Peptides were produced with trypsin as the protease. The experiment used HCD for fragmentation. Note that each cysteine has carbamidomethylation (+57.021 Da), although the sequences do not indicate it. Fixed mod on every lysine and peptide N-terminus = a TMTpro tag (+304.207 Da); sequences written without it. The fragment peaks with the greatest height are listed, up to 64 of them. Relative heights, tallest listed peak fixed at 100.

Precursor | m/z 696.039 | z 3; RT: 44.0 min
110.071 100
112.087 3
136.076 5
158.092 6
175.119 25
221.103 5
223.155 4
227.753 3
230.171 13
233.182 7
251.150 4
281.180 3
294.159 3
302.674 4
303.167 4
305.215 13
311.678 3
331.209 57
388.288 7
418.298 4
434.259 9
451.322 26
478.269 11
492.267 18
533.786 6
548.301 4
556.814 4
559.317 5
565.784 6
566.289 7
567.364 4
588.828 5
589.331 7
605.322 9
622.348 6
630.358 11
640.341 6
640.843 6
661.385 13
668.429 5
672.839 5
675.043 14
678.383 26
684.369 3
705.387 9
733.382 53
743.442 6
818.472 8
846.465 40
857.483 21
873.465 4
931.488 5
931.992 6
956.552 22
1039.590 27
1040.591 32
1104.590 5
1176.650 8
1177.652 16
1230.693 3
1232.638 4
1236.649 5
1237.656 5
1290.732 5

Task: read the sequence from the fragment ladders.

Precursor m/z 696.039, charge 3+, neutral mass 2085.095 Da.

y ladder as read from the C-terminus, with water plus a proton (19.018) as the base:
y1 175.119: +156.101 = R
y(n) 331.209: +156.090 = a gap that may be R, or G + V (this step gives no order)
y(n) 559.317: +228.108 = a gap that may be D + L/I, or E + V, or M + P (this step gives no order)
y(n) 630.358: +71.041 = A
y(n) 743.442: +113.084 = L/I
y(n) 857.483: +114.041 = N
y(n) 956.552: +99.069 = V
From the last y ion up to MH+: 1129.55 = a gap (residues unknown)

From the N-terminus, the b series, with one proton (1.007) as its origin:
b1 434.259: +433.252 = E with the terminal +304.21
b2 548.301: +114.042 = N
b3 605.322: +57.021 = G
b4 733.382: +128.060 = Q
b5 846.465: +113.083 = L/I

Across the two ladders, b 846.465 to the complement of y 956.552: 284.09 = a gap that may be H + M(+15.99) (this step gives no order)

That gives ENGQL[gap 284.09]VNLA[gap 228.108][gap 156.090]R; these steps do not settle the rest. Read L as L or I.

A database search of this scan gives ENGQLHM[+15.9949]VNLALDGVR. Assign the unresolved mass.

Gap 284.09 -> HM[+15.9949] (284.094)
Gap 228.108 -> LD (228.111)
Gap 156.090 -> GV (156.090)
Its calculated mass is 2085.096 Da, and the precursor gives 2085.095.

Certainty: 0.99
Fragment matches: 110.071 imm(H), 112.087 imm(R-NH3), 158.092 y1-NH3, 175.119 y1, 223.155 internal LH-CO, 251.150 internal LH, 305.215 whole tag, 331.209 y3, 434.259 b1, 492.267 b6 2+, 548.301 b2, 559.317 y5, 565.784 b7 2+, 566.289 b7 2+ M+1, 605.322 b3, 630.358 y6, 705.387 a4, 733.382 b4, 743.442 y7, 818.472 a5, 846.465 b5, 857.483 y8, 956.552 y9, 1039.590 y10-CH4SO, 1040.591 y10-CH4SO M+1, 1176.650 y11-CH4SO